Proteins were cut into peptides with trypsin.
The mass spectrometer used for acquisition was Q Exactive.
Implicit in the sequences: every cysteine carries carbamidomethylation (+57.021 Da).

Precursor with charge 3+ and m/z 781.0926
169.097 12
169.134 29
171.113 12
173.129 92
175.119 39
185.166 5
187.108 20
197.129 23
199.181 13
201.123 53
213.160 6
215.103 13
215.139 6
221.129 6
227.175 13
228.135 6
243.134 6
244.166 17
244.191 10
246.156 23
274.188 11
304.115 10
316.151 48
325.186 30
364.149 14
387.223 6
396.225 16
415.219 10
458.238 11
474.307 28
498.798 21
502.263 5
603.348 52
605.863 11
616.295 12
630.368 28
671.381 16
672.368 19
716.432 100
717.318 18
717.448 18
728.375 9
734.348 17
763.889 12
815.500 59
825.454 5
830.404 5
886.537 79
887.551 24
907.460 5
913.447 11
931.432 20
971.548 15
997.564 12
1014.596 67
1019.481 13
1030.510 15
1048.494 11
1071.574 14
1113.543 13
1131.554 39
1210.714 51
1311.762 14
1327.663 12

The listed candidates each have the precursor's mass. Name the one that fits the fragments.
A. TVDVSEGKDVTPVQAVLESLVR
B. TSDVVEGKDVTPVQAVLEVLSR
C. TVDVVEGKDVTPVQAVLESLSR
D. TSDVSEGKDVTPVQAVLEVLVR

Candidate A.

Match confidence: confident, 99%
Peak annotations:
- 716.432: y6
- 173.129: a2
- 886.537: y8
- 1014.596: y9
- 815.500: y7
- 201.123: b2
- 603.348: y5
- 1210.714: y11
- 316.151: b3
- 1131.554: b11
- 175.119: y1
- 325.186: internal-PVQ
- 169.134: internal-PV-CO
- 474.307: y4
- 197.129: internal-PV
- 498.798: y9-H2O 2+
- 187.108: internal-VS
- 931.432: b9
- 396.225: internal-PVQA
- 1030.510: b10
- 1311.762: y12
- 215.103: internal-VD
- 1113.543: b11-H2O
- 997.564: y9-NH3
- 169.097: internal-VS-H2O
- 171.113: internal-AV
- 763.889: b15 2+
- 274.188: y2
- 605.863: y11 2+
- 415.219: b4
- 728.375: b14 2+
- 215.139: internal-LE-CO
- 243.134: internal-LE
- 387.223: a4
- 213.160: internal-VL
- 228.135: internal-VQ
- 185.166: internal-VL-CO